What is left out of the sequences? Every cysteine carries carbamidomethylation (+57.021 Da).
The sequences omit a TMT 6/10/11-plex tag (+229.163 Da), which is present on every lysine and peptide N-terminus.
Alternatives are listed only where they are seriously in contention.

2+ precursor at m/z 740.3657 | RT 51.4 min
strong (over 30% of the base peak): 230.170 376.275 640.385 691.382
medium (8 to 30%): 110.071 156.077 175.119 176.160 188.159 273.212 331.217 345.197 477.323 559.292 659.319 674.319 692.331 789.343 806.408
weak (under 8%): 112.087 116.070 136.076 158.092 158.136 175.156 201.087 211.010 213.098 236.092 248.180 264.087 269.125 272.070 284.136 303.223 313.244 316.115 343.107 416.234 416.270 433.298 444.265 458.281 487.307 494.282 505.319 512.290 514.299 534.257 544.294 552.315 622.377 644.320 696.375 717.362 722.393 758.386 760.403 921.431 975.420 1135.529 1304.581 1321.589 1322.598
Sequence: DVDDDGEEK
How sure: 0.99
Other contenders: -
PTMs: only the fixed ones | Chemical formula: C55[13C]8H100N12[15N]2O26 | Precursor error: +1.8 ppm | Matched intensity: 50% | Cleavages seen: 7 of 8 | From protein: ATP-binding cassette sub-family F member 1 (ABCF1, Q8NE71) | Observed mass: 1478.717 Da | Order taken from the database: G6-E7
Peaks accounted for: tag ion (230.170); internal-GEE (316.115); b1 (345.197); y1 (376.275); a2 (416.270); b2 (444.265); y2-H2O (487.307); y2 (505.319); b3 (559.292); b4 (674.319); y4 (691.382); b5 (789.343); y5 (806.408); y6 (921.431); y8 (1135.529)

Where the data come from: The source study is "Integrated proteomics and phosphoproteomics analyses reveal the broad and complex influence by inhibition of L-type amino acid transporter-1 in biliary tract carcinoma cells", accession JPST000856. Organism(s): Homo sapiens. Sample details: strain: KKU-213; material: biliary tract cancer cells; extract: whole proteome. Proteolysis: trypsin. The data come from Q Exactive.